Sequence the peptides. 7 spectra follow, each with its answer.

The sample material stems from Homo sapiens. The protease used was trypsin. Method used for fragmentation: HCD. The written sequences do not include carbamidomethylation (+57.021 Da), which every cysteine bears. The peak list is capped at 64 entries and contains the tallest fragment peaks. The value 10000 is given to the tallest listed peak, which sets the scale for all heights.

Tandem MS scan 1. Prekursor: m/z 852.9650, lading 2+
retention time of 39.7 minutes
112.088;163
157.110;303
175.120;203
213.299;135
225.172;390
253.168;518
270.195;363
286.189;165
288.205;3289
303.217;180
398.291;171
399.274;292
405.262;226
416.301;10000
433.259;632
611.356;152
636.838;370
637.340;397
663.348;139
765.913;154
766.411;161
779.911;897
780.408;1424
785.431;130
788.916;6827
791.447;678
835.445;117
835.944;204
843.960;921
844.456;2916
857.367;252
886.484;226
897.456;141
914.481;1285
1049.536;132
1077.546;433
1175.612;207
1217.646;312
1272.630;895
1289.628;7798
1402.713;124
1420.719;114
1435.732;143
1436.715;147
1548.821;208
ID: RLYPPSAEYPDLRK
Confidence: 99%
Calculated monoisotopic mass: 1703.8995 Da
Species: Homo sapiens
Peak assignments:
112.09	immonium R-NH3
253.17	b2-NH3
270.20	b2
286.19	y2-NH3
303.22	y2
398.29	y3-H2O
399.27	y3-NH3
405.26	a3
416.30	y3
433.26	b3
611.36	y5-NH3
636.84	y11++
637.34	y11++ isotope
765.91	y13-H2O++
766.41	y13-H2O++ isotope
779.91	b13++
780.41	b13++ isotope
785.43	b7
791.45	y6
843.96	prec-H2O++
844.46	prec-NH3++
886.48	a8
897.46	b8-NH3
914.48	b8
1077.55	b9
1175.61	y10
1289.63	b11
1402.71	b12
1435.73	y12
1548.82	y13

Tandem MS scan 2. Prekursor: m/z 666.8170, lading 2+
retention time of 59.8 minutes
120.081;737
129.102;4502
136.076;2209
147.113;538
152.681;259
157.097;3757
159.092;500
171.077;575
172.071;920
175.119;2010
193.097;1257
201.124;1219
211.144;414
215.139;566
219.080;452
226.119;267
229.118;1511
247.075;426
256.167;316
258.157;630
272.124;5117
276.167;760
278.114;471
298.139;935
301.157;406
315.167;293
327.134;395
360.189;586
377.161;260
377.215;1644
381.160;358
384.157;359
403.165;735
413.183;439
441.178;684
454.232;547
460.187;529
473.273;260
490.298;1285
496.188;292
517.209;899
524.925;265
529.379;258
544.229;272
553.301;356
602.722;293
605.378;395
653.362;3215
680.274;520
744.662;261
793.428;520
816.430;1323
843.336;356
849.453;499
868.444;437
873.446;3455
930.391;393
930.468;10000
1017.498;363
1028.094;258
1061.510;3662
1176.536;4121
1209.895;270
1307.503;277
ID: [Carbamyl]-LDMGGYYITTR
Confidence: 99%
Calculated monoisotopic mass: 1331.6180 Da
Species: Homo sapiens
Peak assignments:
129.10	a1
136.08	immonium Y
157.10	b1
175.12	y1
215.14	int IT
219.08	int DM-CO
247.08	int DM
258.16	y2-H2O
272.12	b2
276.17	y2
278.11	int GGY
327.13	int YY
360.19	y3-NH3
377.22	y3
384.16	int GYY
403.17	b3
441.18	int GGYY
460.19	b4
473.27	y4-NH3
490.30	y4
517.21	b5
653.36	y5
680.27	b6
816.43	y6
843.34	b7
873.45	y7
930.47	y8
1061.51	y9
1176.54	y10

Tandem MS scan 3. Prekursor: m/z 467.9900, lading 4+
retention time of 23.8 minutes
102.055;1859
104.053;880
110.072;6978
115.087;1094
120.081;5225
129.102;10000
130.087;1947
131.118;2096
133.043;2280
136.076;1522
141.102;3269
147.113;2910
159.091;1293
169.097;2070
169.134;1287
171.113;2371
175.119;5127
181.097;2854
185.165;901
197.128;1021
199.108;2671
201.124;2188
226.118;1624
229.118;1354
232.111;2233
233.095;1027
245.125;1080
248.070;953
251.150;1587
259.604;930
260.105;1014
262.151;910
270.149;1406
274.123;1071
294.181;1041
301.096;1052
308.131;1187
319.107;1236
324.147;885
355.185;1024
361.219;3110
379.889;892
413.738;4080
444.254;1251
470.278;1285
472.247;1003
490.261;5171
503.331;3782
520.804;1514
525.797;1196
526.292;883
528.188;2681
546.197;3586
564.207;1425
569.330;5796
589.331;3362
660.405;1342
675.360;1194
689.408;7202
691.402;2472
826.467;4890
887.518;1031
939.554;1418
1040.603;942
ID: CSATGSPAPTIHWSKLR
Confidence: 99%
Calculated monoisotopic mass: 1867.9363 Da
Species: Homo sapiens
Peak assignments:
110.07	immonium H
133.04	a1
159.09	immonium W
175.12	y1
248.07	b2
301.10	b3-H2O
319.11	b3
379.89	y9+++
413.74	y6++
470.28	y7++
503.33	y4
520.80	y8++
546.20	b6-H2O
564.21	b6
569.33	y9++
689.41	y5
826.47	y6
939.55	y7
1040.60	y8

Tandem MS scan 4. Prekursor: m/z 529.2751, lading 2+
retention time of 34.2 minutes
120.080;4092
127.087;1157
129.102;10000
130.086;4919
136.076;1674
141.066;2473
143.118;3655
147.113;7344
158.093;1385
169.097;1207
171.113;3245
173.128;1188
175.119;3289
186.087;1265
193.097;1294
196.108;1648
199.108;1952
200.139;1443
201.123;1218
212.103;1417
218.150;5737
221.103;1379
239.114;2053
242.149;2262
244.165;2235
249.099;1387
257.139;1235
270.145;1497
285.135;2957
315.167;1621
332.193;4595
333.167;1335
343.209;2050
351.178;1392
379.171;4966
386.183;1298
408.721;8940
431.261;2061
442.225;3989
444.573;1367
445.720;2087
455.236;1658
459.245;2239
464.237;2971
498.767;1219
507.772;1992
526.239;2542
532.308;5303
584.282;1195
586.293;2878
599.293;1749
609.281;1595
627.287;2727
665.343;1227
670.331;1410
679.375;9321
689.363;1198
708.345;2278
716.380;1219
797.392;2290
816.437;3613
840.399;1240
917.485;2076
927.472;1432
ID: [Carbamyl]-PTHFTVNAK
Confidence: 99%
Calculated monoisotopic mass: 1056.5352 Da
Species: Homo sapiens
Peak assignments:
120.08	immonium F
129.10	y1-H2O
130.09	y1-NH3
141.07	b1
147.11	y1
158.09	int NA-CO
186.09	int NA
200.14	y2-H2O
201.12	y2-NH3
218.15	y2
221.10	int TH-H2O
239.11	int TH
257.14	int HF-CO
285.14	int HF
315.17	y3-NH3
332.19	y3
351.18	a3
379.17	b3
386.18	int THF
408.72	y7++
431.26	y4
459.25	y8++
526.24	b4
532.31	y5
599.29	a5
609.28	b5-H2O
627.29	b5
679.38	y6
708.35	b6-H2O
816.44	y7
840.40	b7
917.49	y8

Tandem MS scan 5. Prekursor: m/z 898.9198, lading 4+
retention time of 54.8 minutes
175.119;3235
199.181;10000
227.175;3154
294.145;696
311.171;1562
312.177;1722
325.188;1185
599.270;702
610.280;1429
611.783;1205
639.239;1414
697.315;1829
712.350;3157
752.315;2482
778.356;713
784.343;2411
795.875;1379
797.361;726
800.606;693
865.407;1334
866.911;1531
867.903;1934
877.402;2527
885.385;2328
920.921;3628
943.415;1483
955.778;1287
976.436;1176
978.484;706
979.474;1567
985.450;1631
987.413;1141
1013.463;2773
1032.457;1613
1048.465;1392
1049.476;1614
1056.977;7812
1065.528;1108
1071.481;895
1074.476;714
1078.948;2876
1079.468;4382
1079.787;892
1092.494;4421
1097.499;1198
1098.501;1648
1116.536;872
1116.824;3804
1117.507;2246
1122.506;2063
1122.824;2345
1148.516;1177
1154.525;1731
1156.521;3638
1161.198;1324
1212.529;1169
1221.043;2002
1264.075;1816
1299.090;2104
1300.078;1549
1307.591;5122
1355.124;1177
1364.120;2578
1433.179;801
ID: LLEGEDAHLSSQQASGQSYSSREVFTSSSSSSSR isolated at M+1
Confidence: 90%
Calculated monoisotopic mass: 3590.6357 Da
Species: Homo sapiens
Peak assignments:
175.12	y1
199.18	a2
227.18	b2
610.28	y6
697.32	y7
784.34	y8
795.88	y15++
865.41	b8
867.90	b17-NH3++
877.40	y16++
885.39	y9
920.92	y17++
976.44	y18-NH3++
978.48	b9
1013.46	y19++
1032.46	y10
1048.47	y20-NH3++
1056.98	y20++
1065.53	b10
1079.47	y31+++
1092.49	y21++
1122.51	y32+++
1156.52	y22++
1264.08	y24++
1299.09	y25-NH3++
1307.59	y25++
1355.12	y26-H2O++
1364.12	y26++

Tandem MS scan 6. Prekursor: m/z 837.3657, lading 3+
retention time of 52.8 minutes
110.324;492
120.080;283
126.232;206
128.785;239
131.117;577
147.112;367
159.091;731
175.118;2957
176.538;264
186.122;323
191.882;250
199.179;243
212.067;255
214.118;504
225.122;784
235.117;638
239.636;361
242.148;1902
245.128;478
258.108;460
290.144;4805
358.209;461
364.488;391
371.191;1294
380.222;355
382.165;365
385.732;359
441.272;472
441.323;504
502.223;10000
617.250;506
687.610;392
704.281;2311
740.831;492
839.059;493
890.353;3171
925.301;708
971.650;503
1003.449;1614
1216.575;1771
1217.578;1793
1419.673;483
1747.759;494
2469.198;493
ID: LQEVPHEGPMCDLLWSDPDDR isolated at M+1
Confidence: 90%
Calculated monoisotopic mass: 2508.1050 Da
Peak assignments:
159.09	immonium W
175.12	y1
225.12	b2-NH3
235.12	int PH
242.15	b2
258.11	int QE
290.14	y2
371.19	b3
502.22	y4
617.25	y5
704.28	y6
890.35	y7
1003.45	y8

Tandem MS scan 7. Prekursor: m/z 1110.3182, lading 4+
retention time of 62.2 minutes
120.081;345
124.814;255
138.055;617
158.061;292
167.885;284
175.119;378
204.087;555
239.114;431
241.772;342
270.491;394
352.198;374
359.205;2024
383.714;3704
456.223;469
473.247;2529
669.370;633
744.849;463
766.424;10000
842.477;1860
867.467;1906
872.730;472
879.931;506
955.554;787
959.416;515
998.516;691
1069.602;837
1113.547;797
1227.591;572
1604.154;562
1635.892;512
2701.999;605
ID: THLYTLILNPDNSFEILVDQSVVNSGNLLNDMTPPVNPSR isolated at M+1
Confidence: 85%
Other candidates: another sequence or form (prob. 15%)
Calculated monoisotopic mass: 4436.2322 Da
Species: Homo sapiens
Peak assignments:
120.08	immonium F
175.12	y1
239.11	b2
352.20	b3
359.21	y3
383.71	y7++
456.22	y4-NH3
473.25	y4
669.37	y6
766.42	y7
842.48	b7
867.47	y8
879.93	b15++
955.55	b8
998.52	y9
1069.60	b9
1113.55	y10
1227.59	y11